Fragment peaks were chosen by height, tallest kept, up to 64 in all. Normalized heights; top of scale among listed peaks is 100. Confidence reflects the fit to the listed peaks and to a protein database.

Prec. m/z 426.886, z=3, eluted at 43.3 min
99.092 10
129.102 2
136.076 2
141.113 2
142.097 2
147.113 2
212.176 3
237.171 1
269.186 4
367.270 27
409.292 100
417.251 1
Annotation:
y1: 147.113
y1-H2O: 129.102
Leading candidate: IPMDISSMEKK - 0.60
Observed mass: 1277.636 Da

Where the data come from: Species of origin: Mus musculus. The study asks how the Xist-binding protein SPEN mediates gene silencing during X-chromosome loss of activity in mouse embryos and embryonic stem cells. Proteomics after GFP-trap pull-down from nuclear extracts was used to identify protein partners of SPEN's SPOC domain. Sample details: material: nuclear extract; extract: GFP-trap immunoprecipitate. enzyme=trypsin. Spectra from Q Exactive HF-X, fragmentation method HCD.